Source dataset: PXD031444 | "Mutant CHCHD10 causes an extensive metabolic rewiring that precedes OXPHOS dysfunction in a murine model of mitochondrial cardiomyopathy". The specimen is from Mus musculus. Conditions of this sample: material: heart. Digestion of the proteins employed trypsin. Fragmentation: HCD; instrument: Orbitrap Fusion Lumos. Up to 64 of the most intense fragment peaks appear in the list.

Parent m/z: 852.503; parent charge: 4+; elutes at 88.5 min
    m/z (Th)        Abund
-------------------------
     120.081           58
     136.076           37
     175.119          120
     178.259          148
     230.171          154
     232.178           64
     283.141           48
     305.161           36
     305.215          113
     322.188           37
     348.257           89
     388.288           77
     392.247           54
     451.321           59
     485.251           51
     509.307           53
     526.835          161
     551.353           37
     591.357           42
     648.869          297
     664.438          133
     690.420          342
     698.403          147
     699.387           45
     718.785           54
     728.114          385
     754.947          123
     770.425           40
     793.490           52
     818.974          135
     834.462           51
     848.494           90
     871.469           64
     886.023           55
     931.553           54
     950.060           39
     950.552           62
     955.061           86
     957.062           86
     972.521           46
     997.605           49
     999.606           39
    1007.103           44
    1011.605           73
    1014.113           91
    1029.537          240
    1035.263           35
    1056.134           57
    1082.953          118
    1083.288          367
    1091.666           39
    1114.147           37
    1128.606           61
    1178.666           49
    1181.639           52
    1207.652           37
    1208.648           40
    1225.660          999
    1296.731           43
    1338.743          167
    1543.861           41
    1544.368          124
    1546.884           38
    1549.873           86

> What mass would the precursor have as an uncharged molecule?
The expression (m/z − 1.00728) × 4 evaluates to 3405.983 Da.

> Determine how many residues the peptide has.
The peptide has 22 residues.

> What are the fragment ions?
175.119 y_1, 322.188 y_2, 485.251 y_3, 699.387 y_5, 770.425 y_6, 871.469 y_7, 972.521 y_8, 1029.537 y_9, 1128.606 y_10, 1225.660 y_11, 1338.743 y_12, 886.023 y_13++, 950.060 y_14++, 1056.134 y_16++, 392.247 b_1, 526.835 b_4++, 591.357 b_5++, 1296.731 b_6, 648.869 b_6++, 698.403 b_7++, 754.947 b_8++, 818.974 b_9++, 690.420 b_10+++, 1091.666 b_11++, 728.114 b_11+++, 793.490 b_13+++, 305.161 y_2-NH3, 1207.652 y_11-H2O, 120.081 immonium F, 136.076 immonium Y, 305.215 cleaved tag, 1208.648 y_11-H2O isotope

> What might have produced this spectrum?
(tmtpro)-SLK(tmtpro)DEDVLQK(tmtpro)LPVGTTATLYFR
Conf.: 99%

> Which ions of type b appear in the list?
b1, b4, b5, b6, b7, b8, b9, b10, b11 and b13.